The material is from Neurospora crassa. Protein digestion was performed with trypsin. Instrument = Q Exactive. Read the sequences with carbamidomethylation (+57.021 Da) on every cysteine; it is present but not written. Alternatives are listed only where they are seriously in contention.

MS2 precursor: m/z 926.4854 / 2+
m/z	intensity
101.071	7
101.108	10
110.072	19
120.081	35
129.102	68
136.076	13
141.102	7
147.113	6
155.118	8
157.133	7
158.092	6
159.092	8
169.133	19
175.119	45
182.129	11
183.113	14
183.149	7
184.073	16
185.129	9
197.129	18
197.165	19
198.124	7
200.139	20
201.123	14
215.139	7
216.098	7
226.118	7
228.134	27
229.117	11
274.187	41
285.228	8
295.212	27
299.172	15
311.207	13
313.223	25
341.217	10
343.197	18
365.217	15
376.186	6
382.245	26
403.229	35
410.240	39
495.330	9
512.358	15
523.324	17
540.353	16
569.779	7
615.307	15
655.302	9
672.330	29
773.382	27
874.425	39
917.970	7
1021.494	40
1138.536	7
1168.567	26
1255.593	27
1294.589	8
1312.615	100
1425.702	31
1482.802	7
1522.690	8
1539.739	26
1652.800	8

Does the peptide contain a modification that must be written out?
Modifications to report: none.

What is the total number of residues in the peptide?
Its length is 17 residues.

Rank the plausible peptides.
KALNLGSFFTTGPDEVR
Probability: 99%

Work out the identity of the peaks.
101.108 → a(1)
120.081 → imm(F)
157.133 → internal AL-CO
158.092 → y(1)-NH3
175.119 → y(1)
182.129 → b(2)-H2O
183.113 → b(2)-NH3
185.129 → internal AL
200.139 → b(2)
201.123 → internal EV-CO
228.134 → internal LN
229.117 → internal EV
274.187 → y(2)
285.228 → a(3)
295.212 → b(3)-H2O
299.172 → internal ALN
313.223 → b(3)
341.217 → internal LNL
403.229 → y(3)
410.240 → b(4)-NH3
512.358 → a(5)
523.324 → b(5)-NH3
540.353 → b(5)
615.307 → y(5)
655.302 → y(6)-NH3
672.330 → y(6)
773.382 → y(7)
874.425 → y(8)
917.970 → precursor-NH3++
1021.494 → y(9)
1168.567 → y(10)
1255.593 → y(11)
1312.615 → y(12)
1425.702 → y(13)
1539.739 → y(14)